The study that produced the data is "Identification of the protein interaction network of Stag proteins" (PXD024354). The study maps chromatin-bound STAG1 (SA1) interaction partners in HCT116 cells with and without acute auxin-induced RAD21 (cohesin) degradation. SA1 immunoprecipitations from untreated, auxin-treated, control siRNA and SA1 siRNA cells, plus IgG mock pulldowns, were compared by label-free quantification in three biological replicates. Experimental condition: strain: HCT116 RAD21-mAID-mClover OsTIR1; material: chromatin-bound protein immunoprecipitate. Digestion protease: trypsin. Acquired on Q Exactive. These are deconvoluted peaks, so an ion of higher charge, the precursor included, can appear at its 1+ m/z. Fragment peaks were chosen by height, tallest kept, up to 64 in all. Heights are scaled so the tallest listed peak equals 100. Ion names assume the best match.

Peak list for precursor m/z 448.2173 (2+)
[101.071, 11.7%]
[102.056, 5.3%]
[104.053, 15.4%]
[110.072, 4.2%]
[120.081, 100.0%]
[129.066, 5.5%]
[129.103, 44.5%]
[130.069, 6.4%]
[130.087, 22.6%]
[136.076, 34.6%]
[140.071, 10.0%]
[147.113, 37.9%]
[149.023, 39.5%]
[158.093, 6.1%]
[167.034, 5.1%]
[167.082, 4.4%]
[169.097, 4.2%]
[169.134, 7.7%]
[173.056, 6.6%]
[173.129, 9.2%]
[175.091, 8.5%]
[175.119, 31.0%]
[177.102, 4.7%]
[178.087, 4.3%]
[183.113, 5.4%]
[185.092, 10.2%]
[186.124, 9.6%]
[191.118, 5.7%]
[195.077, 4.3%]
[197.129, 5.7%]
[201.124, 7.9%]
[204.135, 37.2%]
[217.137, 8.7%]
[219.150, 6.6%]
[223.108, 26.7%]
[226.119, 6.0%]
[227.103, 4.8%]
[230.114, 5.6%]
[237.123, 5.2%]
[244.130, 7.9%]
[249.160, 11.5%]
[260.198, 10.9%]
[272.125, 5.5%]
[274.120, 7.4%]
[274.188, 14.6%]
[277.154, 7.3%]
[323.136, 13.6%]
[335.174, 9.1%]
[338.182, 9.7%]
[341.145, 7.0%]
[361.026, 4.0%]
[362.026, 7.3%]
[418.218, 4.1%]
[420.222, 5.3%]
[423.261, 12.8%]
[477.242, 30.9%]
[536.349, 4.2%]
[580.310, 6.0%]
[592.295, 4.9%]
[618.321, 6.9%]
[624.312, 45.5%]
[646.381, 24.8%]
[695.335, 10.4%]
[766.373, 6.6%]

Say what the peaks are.
y1 +R (175.12), y4 +SNT (477.24), y5 +F (624.31), b3 +EAA (272.13), y1-NH3 (158.09), a1 (102.06), a3 (244.13), immonium F (120.08)

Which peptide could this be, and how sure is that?
EAAFSNTR
How sure: 95%

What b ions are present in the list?
b3.

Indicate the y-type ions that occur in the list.
y1, y4 and y5.

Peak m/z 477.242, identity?
The peak at m/z 477.242 is the ion y4, which here means the last 4 residues (SNTR), charge 1+.

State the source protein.
Isoform Ag of Odorant-binding protein 2a (OBP2A, Q9NY56-4), residues 186 to 193.